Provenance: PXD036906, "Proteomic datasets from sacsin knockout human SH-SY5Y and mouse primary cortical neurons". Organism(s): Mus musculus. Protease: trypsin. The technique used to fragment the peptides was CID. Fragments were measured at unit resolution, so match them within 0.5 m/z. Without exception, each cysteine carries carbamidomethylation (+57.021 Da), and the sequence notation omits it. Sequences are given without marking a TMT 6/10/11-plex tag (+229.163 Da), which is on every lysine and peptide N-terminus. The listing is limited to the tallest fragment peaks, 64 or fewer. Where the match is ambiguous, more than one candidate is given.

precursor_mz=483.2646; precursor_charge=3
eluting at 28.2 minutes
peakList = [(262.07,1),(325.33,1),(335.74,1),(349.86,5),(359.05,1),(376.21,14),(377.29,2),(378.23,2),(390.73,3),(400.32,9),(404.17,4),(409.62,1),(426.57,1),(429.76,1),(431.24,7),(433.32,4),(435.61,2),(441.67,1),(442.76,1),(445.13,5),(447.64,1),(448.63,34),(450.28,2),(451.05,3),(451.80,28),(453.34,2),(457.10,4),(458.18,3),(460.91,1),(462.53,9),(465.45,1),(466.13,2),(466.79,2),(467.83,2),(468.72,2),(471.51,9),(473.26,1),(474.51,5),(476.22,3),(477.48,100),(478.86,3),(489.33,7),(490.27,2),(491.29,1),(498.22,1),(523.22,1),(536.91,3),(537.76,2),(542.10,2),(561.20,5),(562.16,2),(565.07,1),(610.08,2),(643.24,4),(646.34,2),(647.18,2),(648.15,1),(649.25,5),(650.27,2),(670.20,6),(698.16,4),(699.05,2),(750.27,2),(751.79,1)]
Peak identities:
y1 376.21
y1 M+1 377.29
b5^2+ 400.32
b6-H2O^2+ or b6-NH3^2+ 471.51
precursor-H2O^3+ 477.48
y2 489.33
y2 M+1 490.27
b3 561.20
b3 M+1 562.16
y3 649.25
y3 M+1 650.27
y4 750.27
Proposed peptide: EAMHTCLK [0.99]
Mods: only the fixed ones; Chemical formula: C56[13C]8H108N14[15N]2O17S2; Mass error: -0.6 ppm; Share of listed intensity explained: 46%; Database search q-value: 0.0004; Organism: Mus musculus